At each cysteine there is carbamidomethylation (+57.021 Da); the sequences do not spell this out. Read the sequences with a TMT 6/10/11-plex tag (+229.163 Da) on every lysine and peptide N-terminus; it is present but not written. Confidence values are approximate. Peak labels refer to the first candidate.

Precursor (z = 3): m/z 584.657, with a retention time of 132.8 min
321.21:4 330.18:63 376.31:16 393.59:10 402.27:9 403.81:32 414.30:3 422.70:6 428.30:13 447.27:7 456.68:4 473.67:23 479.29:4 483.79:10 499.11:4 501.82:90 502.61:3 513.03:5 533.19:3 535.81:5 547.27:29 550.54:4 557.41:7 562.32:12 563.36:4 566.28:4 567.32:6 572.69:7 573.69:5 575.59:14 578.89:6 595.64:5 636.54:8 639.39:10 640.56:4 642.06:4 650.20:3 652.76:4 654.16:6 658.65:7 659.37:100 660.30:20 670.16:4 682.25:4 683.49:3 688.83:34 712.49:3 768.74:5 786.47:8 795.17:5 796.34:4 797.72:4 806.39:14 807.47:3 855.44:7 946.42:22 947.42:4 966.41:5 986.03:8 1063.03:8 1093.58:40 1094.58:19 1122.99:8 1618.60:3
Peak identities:
| m/z | ion |
|---|---|
| 330.18 | y4 2+ |
| 376.31 | y1 |
| 393.59 | b5 2+ |
| 403.81 | y5 2+ |
| 414.30 | b2 |
| 447.27 | y2 |
| 473.67 | b6 2+ |
| 483.79 | y6 2+ |
| 547.27 | b7 2+ |
| 557.41 | y7 2+ |
| 562.32 | y3 |
| 563.36 | y3 iso1 |
| 639.39 | b4 |
| 640.56 | b4 iso1 |
| 659.37 | y4 |
| 660.30 | y4 iso1 |
| 688.83 | b10 2+ |
| 786.47 | b5 |
| 806.39 | y5 |
| 807.47 | y5 iso1 |
| 946.42 | b6 |
| 947.42 | b6 iso1 |
| 966.41 | y6 |
| 1093.58 | b7 |
| 1094.58 | b7 iso1 |
Plausible peptides:
#1 AIPQFCFPDAK: high
Calculated monoisotopic mass: 1750.9482 Da
Cleavages seen: 8 of 10
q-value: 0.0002
Residues whose order the peaks leave open: A1-I2, P3-Q4

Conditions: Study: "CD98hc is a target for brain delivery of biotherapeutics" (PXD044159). The sample material stems from Homo sapiens. Protein cleavage by trypsin. Fragmentation: CID; instrument: Orbitrap Fusion. Low-resolution MS/MS; allow 0.5 m/z on fragment masses.